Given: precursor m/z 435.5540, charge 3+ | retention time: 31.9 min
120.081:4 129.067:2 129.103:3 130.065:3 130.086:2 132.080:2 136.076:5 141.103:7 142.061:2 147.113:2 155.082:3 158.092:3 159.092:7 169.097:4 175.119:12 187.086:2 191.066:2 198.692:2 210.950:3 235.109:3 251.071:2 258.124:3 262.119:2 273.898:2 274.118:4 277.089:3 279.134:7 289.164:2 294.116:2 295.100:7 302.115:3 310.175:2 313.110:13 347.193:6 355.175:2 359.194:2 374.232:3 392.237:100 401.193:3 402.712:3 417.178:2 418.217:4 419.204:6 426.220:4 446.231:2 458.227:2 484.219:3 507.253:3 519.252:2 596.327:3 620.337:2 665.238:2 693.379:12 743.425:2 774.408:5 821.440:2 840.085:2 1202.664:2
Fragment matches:
y1 +R	175.119
y2 +N	289.164
y3 +H	426.220
y5 +GL	596.327
y6 +P	693.379
y6^2+	347.193
y7 +Q	821.440
b2 +PA	169.097
b3 +W	355.175
b4 +E	484.219
y1-NH3	158.092
y7-NH3^2+	402.712
a2	141.103
Imm-W	159.092
Proposed sequence: PAWEQPGLHNR (0.99)
Modifications: none | Chemical formula: C58H85N19O16 | Theoretical neutral mass: 1303.6422 Da | Precursor error: -1.5 ppm | Explained intensity: 23% | Bond coverage: 8 of 10 | Protein: DNA, SC011 (AO090011000472, Q2U0E3) | Position in protein: 17-27 | Protein's organism: Aspergillus oryzae | Order taken from the database: P1-A2, G7-L8

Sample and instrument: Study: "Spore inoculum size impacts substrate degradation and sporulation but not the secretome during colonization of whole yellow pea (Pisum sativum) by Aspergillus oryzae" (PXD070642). The study covers Lathyrus oleraceus and Aspergillus oryzae RIB40. Experimental condition: material: aqueous extract of colonized pea; time: 7 days; medium: whole yellow pea (solid-state fermentation). Enzymatic digestion was performed using trypsin. The experiment used Orbitrap Exploris 480 as its mass spectrometer.